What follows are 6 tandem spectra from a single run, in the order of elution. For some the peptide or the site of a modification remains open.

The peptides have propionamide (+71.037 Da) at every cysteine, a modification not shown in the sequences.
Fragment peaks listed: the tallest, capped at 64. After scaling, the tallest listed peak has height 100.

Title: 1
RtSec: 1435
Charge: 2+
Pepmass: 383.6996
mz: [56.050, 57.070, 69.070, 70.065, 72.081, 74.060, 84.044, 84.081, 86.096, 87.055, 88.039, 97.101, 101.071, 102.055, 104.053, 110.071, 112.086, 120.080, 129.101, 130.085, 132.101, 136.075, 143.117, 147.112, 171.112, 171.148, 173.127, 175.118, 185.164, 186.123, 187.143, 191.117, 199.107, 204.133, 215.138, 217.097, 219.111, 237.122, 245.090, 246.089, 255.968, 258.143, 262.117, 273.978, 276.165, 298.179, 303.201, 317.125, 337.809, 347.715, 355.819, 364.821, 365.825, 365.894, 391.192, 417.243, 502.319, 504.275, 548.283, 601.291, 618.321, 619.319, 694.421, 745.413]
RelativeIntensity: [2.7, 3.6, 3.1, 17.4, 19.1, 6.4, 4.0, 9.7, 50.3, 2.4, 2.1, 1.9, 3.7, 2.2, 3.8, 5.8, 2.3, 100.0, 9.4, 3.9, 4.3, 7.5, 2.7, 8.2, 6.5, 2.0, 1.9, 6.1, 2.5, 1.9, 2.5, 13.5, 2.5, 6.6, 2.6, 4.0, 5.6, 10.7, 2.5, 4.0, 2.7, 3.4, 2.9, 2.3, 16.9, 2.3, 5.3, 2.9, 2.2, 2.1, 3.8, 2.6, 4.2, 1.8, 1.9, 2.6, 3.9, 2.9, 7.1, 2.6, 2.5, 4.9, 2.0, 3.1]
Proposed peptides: {"FAMNVGK": "95%"}
Modifications: none; Bonds covered: 6 of 6; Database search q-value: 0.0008; Protein match: Pyruvate kinase PKM (PKM, P14618); Location: 492-498; Organism: Homo sapiens; Residues the ladder does not order: none
Fragment annotation: imm(V) (72.081); imm(K-NH3) (84.081); imm(N) (87.055); imm(M) (104.053); imm(F) (120.080); y1-H2O (129.101); y1-NH3 (130.085); y1 (147.112); y2-H2O (186.123); a2 (191.117); y2 (204.133); b2 (219.111); internal MN (246.089); y3 (303.201); internal AMN (317.125); y4 (417.243); y5 (548.283); y6 (619.319)

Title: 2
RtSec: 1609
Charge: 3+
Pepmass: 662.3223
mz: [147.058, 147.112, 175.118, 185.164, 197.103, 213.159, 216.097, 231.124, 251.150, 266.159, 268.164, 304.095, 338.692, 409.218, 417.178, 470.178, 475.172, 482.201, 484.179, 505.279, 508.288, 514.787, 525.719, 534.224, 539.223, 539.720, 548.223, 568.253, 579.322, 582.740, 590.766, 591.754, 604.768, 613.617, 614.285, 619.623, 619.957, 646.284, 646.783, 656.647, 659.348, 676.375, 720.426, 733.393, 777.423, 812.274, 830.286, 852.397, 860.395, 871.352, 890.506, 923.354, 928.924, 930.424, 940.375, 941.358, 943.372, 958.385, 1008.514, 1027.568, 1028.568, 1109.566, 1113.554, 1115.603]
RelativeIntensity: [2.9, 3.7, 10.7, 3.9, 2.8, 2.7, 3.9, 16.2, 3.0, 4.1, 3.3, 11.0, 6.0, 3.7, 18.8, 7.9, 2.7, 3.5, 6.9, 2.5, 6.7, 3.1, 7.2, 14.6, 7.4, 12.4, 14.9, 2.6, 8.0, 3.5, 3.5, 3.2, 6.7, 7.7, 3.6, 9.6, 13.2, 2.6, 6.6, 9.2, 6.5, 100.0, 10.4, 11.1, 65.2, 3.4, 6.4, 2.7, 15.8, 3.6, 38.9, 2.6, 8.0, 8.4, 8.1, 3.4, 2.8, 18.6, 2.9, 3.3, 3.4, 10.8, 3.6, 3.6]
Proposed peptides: {"KHNN[Deamidated]CMASHLTPAVYAR": "45%", "KHN[Deamidated]NCMASHLTPAVYAR": "45%"}
These differ only in where the modification sits.
Protein match: Creatine kinase U-type, mitochondrial (CKMT1A, P12532); Location: 58-74; Organism: Homo sapiens
Fragment annotation, assuming the first: y1 (175.118); internal HL (251.150); b2 (266.159); internal PAV (268.164); y6 2+ (338.692); y3 (409.218); y9-H2O 2+ (505.279); y4 (508.288); b9-H2O 2+ (539.223); b9 2+ (548.223); y5 (579.322); b10 2+ (604.768); y16 3+ (619.623); y16 3+ M+1 (619.957); b11-H2O 2+ (646.284); b11-NH3 2+ (646.783); precursor-NH3 3+ (656.647); y6-NH3 (659.348); y6 (676.375); y7 (777.423); y15 2+ (860.395); b7 (871.352); y8 (890.506); y16 2+ (928.924); b8-H2O (940.375); b8-NH3 (941.358); b8 (958.385); y9 (1027.568); y9 M+1 (1028.568)

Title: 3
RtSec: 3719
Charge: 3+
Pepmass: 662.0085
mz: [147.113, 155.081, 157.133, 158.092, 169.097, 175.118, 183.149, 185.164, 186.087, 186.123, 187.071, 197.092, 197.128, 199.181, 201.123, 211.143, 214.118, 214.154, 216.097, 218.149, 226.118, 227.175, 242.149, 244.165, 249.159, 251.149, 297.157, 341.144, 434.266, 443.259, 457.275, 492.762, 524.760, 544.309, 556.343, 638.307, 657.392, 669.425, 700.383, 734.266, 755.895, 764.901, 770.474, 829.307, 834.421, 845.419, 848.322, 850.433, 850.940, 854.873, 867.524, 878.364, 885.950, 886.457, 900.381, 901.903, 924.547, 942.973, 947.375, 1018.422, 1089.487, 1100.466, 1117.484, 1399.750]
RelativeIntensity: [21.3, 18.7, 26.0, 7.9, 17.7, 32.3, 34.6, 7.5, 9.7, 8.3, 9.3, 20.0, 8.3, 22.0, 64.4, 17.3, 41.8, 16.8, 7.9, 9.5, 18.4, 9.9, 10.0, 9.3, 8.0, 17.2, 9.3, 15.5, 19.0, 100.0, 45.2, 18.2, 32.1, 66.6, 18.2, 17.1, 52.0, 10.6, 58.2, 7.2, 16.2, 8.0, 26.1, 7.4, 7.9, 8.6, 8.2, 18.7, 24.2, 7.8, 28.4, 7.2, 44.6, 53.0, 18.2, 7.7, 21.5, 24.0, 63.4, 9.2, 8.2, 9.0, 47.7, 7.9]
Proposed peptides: {"VNAGDQPGADLGPLITPQAK plus a sodium ion in place of a proton (+21.982 Da), site not determined": "90%"}
Protein match: Methylmalonate-semialdehyde/malonate-semialdehyde dehydrogenase [acylating], mitochondrial (ALDH6A1, Q02252); Location: 345-364; Organism: Homo sapiens
Fragment annotation: y1 (147.113); internal PG (155.081); internal NA-CO (158.092); internal PL-CO (183.149); internal NA (186.087); a2 (186.123); b2-NH3 (197.092); internal LI-CO (199.181); y2-NH3 (201.123); internal PL (211.143); b2 (214.118); y2 (218.149); internal QP (226.118); internal LI (227.175); internal PQA (297.157); internal DQP (341.144); y8 2+ (434.266); y4 (443.259); y5 (544.309); y6 (657.392); y14 2+ (700.383); y15-NH3 2+ (755.895); y7 (770.474); y17 2+ (850.433); y17 2+ M+1 (850.940); y8 (867.524); y18 2+ (885.950); y18 2+ M+1 (886.457); y9 (924.547); y19 2+ (942.973); b10 (947.375); a12 (1089.487); b12-NH3 (1100.466); b12 (1117.484); y14 (1399.750)

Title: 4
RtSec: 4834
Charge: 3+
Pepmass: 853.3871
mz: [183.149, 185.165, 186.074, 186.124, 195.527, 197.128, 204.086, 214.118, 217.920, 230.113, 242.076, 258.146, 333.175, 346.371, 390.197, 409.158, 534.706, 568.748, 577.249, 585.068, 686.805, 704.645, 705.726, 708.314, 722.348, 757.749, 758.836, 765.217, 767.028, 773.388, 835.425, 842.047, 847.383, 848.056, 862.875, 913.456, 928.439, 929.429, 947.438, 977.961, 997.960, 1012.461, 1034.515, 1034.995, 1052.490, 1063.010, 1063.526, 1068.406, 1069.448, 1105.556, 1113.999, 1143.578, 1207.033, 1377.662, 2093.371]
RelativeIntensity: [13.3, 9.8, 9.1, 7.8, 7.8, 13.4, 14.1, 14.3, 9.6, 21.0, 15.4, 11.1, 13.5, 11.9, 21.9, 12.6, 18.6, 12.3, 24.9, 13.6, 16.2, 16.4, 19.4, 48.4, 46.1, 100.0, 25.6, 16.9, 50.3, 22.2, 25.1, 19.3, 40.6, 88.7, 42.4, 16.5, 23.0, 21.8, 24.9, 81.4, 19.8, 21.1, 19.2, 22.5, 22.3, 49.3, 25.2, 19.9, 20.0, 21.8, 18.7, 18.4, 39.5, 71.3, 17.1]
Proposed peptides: {"GSDCGIVNVNIPTSGAEIGGAFGGEK and a calcium ion in place of two protons (+37.947 Da), position not fixed by the fragments": "40%", "something unlisted": "60%"}
Fragment annotation: b3-H2O (242.076); y2-H2O (258.146); y3 (333.175); y4 (390.197); y15 2+ (708.314); y8 (722.348); y23 3+ (767.028); y9 (835.425); precursor-H2O 3+ (847.383); y19 2+ (928.439); y20 2+ (977.961); b10-H2O (1012.461); y21 2+ (1034.515); y22 2+ (1063.010)

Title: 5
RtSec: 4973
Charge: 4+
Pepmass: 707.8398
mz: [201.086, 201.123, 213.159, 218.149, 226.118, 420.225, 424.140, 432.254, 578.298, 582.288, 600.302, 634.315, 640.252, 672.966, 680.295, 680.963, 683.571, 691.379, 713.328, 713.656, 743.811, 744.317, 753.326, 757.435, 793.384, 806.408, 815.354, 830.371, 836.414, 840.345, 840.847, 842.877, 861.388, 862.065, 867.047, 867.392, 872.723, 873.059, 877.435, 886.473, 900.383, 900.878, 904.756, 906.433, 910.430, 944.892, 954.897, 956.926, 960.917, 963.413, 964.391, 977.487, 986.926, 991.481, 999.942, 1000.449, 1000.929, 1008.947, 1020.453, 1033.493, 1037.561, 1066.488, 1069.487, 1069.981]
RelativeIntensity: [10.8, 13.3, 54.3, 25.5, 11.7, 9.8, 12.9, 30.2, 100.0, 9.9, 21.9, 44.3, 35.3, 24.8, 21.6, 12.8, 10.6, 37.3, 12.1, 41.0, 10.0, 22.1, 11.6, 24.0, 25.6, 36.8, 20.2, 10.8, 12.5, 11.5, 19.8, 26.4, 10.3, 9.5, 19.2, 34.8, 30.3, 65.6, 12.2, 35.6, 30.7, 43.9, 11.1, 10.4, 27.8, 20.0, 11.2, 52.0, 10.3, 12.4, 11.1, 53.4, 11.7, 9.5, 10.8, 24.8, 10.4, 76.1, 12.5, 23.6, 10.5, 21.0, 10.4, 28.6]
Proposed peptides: not identified

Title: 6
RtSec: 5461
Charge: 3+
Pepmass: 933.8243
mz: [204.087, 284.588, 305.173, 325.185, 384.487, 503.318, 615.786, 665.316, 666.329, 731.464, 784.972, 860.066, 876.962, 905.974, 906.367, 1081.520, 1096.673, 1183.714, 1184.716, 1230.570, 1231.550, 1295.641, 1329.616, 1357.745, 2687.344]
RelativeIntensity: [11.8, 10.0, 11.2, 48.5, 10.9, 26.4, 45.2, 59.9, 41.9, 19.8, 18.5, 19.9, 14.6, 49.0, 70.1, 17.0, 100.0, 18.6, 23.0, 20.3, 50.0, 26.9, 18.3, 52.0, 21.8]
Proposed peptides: {"SDTQ[Deamidated]RDTTPLNVLCSPGIQVVSVGIK": "70%", "SDTQRDTTPLN[Deamidated]VLCSPGIQVVSVGIK": "10%", "something unlisted": "20%"}
These differ only in where the modification sits.
Fragment annotation, assuming the first: internal PLN (325.185); y5 (503.318); b11 2+ (615.786); b12 2+ (665.316); b8 (906.367); y11 (1096.673); y12 (1183.714); y12 M+1 (1184.716); b11 (1230.570); b12 (1329.616); y13 (1357.745)

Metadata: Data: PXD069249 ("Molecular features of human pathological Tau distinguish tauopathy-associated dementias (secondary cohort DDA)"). Taxonomy: Homo sapiens. Experimental condition: material: brain tissue, Brodmann area 39; extract: sarkosyl-insoluble fraction; clinical group: Pick's disease. The peptides come from proteins digested with trypsin. Peptides were fragmented with HCD and the spectra were recorded on Q Exactive HF.